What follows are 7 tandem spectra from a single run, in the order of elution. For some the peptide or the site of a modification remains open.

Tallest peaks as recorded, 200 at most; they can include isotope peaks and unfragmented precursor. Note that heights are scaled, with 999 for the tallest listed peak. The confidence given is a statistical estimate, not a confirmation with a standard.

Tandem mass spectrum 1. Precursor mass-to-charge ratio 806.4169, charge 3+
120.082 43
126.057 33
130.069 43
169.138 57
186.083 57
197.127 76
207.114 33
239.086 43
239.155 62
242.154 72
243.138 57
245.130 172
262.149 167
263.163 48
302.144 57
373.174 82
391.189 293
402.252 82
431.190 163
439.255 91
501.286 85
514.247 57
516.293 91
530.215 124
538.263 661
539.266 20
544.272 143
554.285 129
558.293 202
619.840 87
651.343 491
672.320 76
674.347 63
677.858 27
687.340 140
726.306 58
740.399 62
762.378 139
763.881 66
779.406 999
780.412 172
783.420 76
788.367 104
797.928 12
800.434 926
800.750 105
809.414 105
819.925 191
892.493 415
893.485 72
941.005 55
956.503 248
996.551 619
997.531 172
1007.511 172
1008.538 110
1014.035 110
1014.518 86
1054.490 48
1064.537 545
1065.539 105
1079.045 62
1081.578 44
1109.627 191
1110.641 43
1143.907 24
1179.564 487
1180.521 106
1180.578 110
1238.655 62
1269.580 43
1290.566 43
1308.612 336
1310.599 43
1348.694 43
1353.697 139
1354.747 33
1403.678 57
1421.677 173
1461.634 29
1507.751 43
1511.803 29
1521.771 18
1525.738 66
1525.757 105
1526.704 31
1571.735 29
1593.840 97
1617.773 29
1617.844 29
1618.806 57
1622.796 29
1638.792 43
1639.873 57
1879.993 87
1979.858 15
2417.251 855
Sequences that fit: {"KQPFGQ[Deamidated]IPVLEDGDIQIFESR": "probable, 90%", "KQ[Deamidated]PFGQIPVLEDGDIQIFESR": "unlikely, 5%"}
Too few site-determining ions to place the modification firmly.
Modifications: deamidation on Q6 | Error: +0.6 ppm | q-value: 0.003
Peak assignments for the leading candidate:
m/z 262.149: y2
m/z 391.189: y3
m/z 538.263: y4
m/z 651.343: y5
m/z 779.406: y6
m/z 892.493: y7
m/z 1007.511: y8
m/z 1064.537: y9
m/z 1179.564: y10
m/z 1308.612: y11
m/z 1421.677: y12
m/z 1617.844: y14
m/z 809.414: y14^2
m/z 501.286: b4
m/z 558.293: b5
m/z 687.340: b6
m/z 800.434: b7
m/z 996.551: b9
m/z 1109.627: b10
m/z 1238.655: b11
m/z 619.840: b11^2
m/z 1353.697: b12
m/z 1525.757: b14
m/z 819.925: b15^2
m/z 1879.993: b17
m/z 1014.035: b18^2
m/z 762.378: y6-NH3
m/z 1403.678: y12-H2O
m/z 1507.751: b14-H2O
m/z 800.750: precursor-NH3^3
m/z 2417.251: precursor
m/z 197.127: PV internal
m/z 245.130: PF internal
m/z 431.190: PFGQ[Deamidated] internal
m/z 439.255: Q[Deamidated]IPV internal
m/z 554.285: PVLED internal
m/z 120.082: Imm-F
m/z 539.266: y4 iso1
m/z 780.412: y6 iso1
m/z 1065.539: y9 iso1
m/z 1180.578: y10 iso1

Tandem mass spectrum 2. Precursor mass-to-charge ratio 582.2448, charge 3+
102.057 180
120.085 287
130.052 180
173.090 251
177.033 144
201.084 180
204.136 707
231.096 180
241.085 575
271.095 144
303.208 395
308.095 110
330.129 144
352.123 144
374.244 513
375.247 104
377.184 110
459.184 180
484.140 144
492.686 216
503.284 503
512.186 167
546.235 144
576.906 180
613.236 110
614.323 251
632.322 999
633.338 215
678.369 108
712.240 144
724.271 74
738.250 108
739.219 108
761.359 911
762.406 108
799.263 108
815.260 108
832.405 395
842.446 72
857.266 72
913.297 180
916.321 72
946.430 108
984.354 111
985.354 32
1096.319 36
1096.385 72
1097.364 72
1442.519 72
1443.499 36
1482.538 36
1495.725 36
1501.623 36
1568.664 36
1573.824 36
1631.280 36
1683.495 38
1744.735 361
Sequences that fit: {"VC[Glutathione]GFSNAEEEAVGK": "probable, 85%"}
Modifications: glutathionylation on C2 | Error: +2.6 ppm | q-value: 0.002
Peak assignments:
m/z 204.136: y2
m/z 303.208: y3
m/z 374.244: y4
m/z 503.284: y5
m/z 632.322: y6
m/z 761.359: y7
m/z 832.405: y8
m/z 946.430: y9
m/z 712.240: b4
m/z 799.263: b5
m/z 984.354: b7
m/z 1442.519: b11
m/z 614.323: y6-H2O
m/z 1096.385: b8-NH3
m/z 330.129: AEE internal
m/z 375.247: y4 iso1
m/z 985.354: b7 iso1

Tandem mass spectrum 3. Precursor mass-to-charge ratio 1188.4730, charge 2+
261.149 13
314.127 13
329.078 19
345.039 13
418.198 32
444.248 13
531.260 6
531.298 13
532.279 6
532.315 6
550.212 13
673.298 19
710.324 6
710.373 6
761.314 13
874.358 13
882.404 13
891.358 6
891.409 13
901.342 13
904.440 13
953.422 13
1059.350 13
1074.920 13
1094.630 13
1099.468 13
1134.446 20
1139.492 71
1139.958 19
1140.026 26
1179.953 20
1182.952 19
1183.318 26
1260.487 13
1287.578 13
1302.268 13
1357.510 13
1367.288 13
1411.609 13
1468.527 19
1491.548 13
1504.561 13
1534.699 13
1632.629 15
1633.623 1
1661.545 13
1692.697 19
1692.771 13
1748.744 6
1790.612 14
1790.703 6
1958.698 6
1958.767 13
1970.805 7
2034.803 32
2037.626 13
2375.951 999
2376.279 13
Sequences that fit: {"INNPM[Oxidation]SAFQDS[Phospho]GDEDQINER": "probable, 85%"}
Modifications: oxidation on M5 and phosphorylation on S11 | Error: -2.5 ppm | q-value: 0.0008
Peak assignments:
m/z 418.198: y3
m/z 531.298: y4
m/z 1357.510: y11
m/z 1632.629: y13
m/z 1790.703: y15
m/z 2034.803: y17
m/z 1074.920: y18^2
m/z 673.298: b6
m/z 891.409: b8
m/z 1958.767: b17
m/z 1468.527: y12-NH3
m/z 1692.697: y15-H3PO4
m/z 1139.492: precursor-H3PO4^2
m/z 1179.953: precursor-NH3^2
m/z 2375.951: precursor
m/z 1633.623: y13 iso1

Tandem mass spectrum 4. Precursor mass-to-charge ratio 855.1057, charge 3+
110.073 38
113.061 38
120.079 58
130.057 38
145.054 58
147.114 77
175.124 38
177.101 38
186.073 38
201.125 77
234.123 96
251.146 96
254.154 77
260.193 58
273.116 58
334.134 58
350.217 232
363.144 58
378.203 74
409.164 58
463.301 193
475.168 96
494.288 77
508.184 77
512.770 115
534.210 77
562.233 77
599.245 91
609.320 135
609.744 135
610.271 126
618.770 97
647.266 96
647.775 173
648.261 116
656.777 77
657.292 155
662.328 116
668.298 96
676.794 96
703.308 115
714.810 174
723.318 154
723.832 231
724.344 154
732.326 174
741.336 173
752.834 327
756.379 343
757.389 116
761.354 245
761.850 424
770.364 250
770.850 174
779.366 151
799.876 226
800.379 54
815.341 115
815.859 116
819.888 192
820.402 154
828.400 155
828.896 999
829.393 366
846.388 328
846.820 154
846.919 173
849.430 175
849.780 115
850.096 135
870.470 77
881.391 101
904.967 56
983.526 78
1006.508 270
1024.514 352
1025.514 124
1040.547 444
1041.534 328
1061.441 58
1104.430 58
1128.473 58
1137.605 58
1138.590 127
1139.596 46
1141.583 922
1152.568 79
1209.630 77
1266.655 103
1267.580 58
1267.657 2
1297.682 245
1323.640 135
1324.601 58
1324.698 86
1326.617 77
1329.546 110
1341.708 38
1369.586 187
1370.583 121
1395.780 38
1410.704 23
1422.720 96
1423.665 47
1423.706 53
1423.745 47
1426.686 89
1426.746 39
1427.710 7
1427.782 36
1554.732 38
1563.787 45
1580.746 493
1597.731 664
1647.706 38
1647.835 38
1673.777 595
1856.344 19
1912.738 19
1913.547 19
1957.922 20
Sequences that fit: {"IHVLPFDDSIEGVTGNLFDAYLK": "confident, 99%"}
Modifications: none | Error: -2.1 ppm | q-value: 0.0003
Peak assignments:
m/z 147.114: y1
m/z 260.193: y2
m/z 494.288: y4
m/z 609.320: y5
m/z 756.379: y6
m/z 983.526: y8
m/z 1040.547: y9
m/z 1141.583: y10
m/z 1297.682: y12
m/z 1426.746: y13
m/z 251.146: b2
m/z 350.217: b3
m/z 463.301: b4
m/z 1024.514: b9
m/z 1137.605: b10
m/z 1266.655: b11
m/z 1323.640: b12
m/z 662.328: b12^2
m/z 1422.720: b13
m/z 1152.568: b21^2
m/z 1006.508: b9-H2O
m/z 849.430: precursor-NH3^3
m/z 273.116: TGN internal
m/z 110.073: Imm-H
m/z 120.079: Imm-F
m/z 757.389: y6 iso1
m/z 1025.514: b9 iso1
m/z 1267.657: b11 iso1

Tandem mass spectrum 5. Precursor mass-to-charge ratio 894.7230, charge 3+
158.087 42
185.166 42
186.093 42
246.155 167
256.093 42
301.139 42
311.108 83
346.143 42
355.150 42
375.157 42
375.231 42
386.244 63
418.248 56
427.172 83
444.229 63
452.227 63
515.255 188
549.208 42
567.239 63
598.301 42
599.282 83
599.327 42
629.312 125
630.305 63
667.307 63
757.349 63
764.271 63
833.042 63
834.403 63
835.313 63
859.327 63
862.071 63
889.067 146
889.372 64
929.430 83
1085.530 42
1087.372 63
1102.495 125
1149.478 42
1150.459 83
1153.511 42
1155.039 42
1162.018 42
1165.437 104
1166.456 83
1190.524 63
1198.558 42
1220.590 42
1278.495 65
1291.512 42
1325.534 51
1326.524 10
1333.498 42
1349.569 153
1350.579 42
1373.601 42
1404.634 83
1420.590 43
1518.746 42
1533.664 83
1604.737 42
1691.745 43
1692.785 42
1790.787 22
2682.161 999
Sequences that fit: {"NATNM[Oxidation]TDQVSALAALC[Glutathione]QNPGDAR": "probable, 90%"}
Modifications: oxidation on M5 and glutathionylation on C16 | Error: -0.3 ppm | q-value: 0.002
Peak assignments:
m/z 246.155: y2
m/z 515.255: y5
m/z 629.312: y6
m/z 757.349: y7
m/z 1165.437: y8
m/z 1278.495: y9
m/z 1349.569: y10
m/z 1420.590: y11
m/z 1533.664: y12
m/z 1604.737: y13
m/z 1691.745: y14
m/z 1790.787: y15
m/z 764.271: b7
m/z 1149.478: b11
m/z 1404.634: b14
m/z 1198.558: b12-CH4SO
m/z 1350.579: y10 iso1

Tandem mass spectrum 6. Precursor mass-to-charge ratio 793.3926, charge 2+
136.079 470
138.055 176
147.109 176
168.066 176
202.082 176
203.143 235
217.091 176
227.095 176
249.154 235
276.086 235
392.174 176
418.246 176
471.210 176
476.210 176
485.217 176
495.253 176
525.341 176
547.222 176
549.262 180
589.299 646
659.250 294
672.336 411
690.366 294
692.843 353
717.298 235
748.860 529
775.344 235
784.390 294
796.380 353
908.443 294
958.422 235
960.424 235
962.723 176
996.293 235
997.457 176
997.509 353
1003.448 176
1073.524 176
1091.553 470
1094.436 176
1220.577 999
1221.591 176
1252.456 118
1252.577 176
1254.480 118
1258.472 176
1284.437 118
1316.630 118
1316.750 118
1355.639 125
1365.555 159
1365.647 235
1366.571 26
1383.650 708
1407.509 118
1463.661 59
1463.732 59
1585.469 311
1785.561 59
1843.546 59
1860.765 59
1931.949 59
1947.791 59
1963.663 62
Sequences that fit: {"ISM[Oxidation]AGITTSNVEYLA": "likely, 70%"}
Peak assignments:
m/z 495.253: y4
m/z 476.210: b5
m/z 589.299: b6
m/z 1091.553: b11
m/z 1220.577: b12
m/z 1383.650: b13
m/z 672.336: b7-H2O
m/z 1073.524: b11-H2O
m/z 1365.647: b13-H2O
m/z 784.390: precursor-H2O^2

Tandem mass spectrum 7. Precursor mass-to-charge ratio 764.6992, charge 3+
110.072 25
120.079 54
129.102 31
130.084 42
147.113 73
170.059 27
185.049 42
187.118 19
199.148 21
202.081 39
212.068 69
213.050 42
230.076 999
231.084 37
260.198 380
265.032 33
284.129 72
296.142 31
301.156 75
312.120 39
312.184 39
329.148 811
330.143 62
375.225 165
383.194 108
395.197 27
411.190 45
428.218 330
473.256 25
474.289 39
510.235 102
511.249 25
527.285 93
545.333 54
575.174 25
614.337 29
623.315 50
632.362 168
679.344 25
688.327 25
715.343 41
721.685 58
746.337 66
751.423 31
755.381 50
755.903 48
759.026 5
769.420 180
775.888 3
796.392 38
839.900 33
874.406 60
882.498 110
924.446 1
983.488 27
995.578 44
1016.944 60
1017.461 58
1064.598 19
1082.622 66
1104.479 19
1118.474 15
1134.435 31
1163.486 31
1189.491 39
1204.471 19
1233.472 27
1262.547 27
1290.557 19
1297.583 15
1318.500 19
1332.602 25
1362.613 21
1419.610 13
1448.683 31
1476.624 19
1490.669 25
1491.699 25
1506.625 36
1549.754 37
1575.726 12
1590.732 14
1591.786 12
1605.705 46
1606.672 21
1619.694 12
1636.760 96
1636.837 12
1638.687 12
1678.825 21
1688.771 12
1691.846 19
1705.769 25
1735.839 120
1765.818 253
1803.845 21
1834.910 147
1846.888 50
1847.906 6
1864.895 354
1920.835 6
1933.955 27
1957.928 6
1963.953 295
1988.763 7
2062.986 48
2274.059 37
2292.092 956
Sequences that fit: {"DNVVVSTSC[Glutathione]SLLHSAVDLK": "probable, 85%"}
Modifications: glutathionylation on C9 | Error: -0.7 ppm | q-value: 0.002
Peak assignments:
m/z 147.113: y1
m/z 260.198: y2
m/z 375.225: y3
m/z 474.289: y4
m/z 545.333: y5
m/z 632.362: y6
m/z 769.420: y7
m/z 882.498: y8
m/z 995.578: y9
m/z 1082.622: y10
m/z 1490.669: y11
m/z 839.900: y13^2
m/z 1765.818: y14
m/z 1864.895: y15
m/z 1963.953: y16
m/z 2062.986: y17
m/z 230.076: b2
m/z 329.148: b3
m/z 428.218: b4
m/z 527.285: b5
m/z 1016.944: b17^2
m/z 129.102: y1-H2O
m/z 130.084: y1-NH3
m/z 751.423: y7-H2O
m/z 1064.598: y10-H2O
m/z 874.406: y14-H2O^2
m/z 1846.888: y15-H2O
m/z 924.446: y15-NH3^2
m/z 212.068: b2-H2O
m/z 213.050: b2-NH3
m/z 312.120: b3-NH3
m/z 411.190: b4-NH3
m/z 1506.625: b12-NH3
m/z 202.081: a2
m/z 301.156: a3
m/z 759.026: precursor-NH3^3
m/z 2292.092: precursor
m/z 110.072: Imm-H
m/z 1847.906: y15-H2O iso1

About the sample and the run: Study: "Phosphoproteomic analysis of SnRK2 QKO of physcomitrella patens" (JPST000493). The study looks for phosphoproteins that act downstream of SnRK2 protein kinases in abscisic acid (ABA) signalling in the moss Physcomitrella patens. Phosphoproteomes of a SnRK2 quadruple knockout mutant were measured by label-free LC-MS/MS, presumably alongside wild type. Conditions of this sample: organism: Physcomitrella patens. The digesting enzyme was trypsin. The mass spectrometer used for acquisition was TripleTOF 5600.